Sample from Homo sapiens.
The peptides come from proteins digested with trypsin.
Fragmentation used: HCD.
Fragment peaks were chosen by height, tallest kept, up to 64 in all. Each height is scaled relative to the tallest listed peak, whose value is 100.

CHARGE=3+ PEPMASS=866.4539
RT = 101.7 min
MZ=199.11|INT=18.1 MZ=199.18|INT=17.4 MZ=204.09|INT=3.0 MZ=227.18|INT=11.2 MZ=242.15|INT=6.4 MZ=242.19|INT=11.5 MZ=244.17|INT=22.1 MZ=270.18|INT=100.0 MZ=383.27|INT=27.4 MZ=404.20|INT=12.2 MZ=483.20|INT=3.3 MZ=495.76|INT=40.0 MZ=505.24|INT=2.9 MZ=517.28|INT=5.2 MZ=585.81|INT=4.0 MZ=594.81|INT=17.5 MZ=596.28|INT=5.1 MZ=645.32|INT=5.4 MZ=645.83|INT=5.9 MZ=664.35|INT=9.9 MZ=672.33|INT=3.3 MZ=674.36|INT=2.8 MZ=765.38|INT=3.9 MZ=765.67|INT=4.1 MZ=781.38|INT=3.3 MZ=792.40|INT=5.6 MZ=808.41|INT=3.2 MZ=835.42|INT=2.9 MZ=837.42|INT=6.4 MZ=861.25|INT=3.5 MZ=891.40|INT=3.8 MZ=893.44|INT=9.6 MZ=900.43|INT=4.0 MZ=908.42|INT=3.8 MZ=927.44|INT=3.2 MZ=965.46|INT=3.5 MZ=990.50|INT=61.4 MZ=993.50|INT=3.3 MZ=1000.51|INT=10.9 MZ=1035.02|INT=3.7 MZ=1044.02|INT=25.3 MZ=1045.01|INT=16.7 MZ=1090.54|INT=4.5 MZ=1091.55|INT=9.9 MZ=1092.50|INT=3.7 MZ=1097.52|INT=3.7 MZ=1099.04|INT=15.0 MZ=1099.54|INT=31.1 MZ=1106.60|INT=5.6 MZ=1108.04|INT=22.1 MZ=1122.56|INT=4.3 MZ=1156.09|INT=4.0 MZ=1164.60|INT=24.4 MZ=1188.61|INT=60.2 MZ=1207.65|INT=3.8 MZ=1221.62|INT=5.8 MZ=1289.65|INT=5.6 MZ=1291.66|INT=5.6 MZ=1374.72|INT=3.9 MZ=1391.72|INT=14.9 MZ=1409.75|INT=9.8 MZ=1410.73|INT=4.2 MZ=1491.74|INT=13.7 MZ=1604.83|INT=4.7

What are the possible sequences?
- (carb)-LIIQSSNGHITTTPTPTQFLC(cam)PK [0.99]

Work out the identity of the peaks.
{"b2": 270.18, "y8": 990.50, "y10": 1188.61, "y8 2+": 495.76, "y20-NH3 2+": 1099.54, "b3": 383.27, "y19 2+": 1044.02, "y21 2+": 1164.60, "y2": 244.17, "y20 2+": 1108.04, "TP internal": 199.11, "y10 2+": 594.81, "II-CO internal": 199.18, "y20-H2O 2+": 1099.04, "b13-H2O": 1391.72, "y13": 1491.74, "y3": 404.20, "a2": 242.19, "II internal": 227.18, "y18 2+": 1000.51, "y9": 1091.55, "y5": 664.35, "b13": 1409.75, "y7": 893.44, "IQ internal": 242.15, "b12-H2O 2+": 645.83, "b12-NH3": 1291.66, "y6": 792.40, "b10": 1106.60, "y11": 1289.65, "y11 2+": 645.32, "y4": 517.28, "y14": 1604.83, "y10-H2O 2+": 585.81, "y21-NH3 2+": 1156.09, "b11": 1207.65, "y19-H2O 2+": 1035.02, "b9": 993.50, "PTPTQF internal": 672.33}

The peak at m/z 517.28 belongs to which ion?
Identity of m/z 517.28: y4 - the last 4 residues (LCPK), charge 1+.

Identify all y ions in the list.
y2, y3, y4, y5, y6, y7, y8, y9, y10, y11, y13, y14, y18, y19, y20 and y21.

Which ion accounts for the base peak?
At m/z 270.18: b2, corresponding to the first 2 residues (LI), charge 1+.